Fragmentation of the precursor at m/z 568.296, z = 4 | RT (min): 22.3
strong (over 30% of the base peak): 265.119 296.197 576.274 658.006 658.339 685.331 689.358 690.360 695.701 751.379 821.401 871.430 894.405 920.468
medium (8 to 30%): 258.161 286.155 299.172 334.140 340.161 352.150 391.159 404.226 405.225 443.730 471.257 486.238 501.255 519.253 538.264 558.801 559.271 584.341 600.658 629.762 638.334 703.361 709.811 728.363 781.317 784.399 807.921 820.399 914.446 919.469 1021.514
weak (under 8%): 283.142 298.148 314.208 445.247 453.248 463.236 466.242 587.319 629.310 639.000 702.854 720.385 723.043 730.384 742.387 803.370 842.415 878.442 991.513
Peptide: NALGDGKLPEAEEALRESAATK
P(correct): 0.90
Explained intensity: 28% | Protein match: FHA domain/tetratricopeptide repeat protein (MXAN_5591, Q1D0U3) | Residues: 426-447 | Protein's organism: Myxococcus xanthus | Order not fixed by the main ion series: N1-A2, G6-K7, A11-K22
Annotation: y14++ 751.38, y19+++ iso1 658.34, y20+++ 695.70, y19+++ 658.01, y15++ 807.92, b3 299.17, y14+++ 501.26, y17+++ 600.66, y12++ 638.33, y13++ iso1 703.36, y13++ 702.85, y18+++ 639.00

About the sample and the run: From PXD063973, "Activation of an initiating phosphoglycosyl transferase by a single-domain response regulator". The sample analysed here came from Myxococcus xanthus DK 1622. Experimental condition: strain: DK1622 background; material: cells. Proteolysis: trypsin. Fragmentation by HCD; spectra measured on Orbitrap Exploris 480.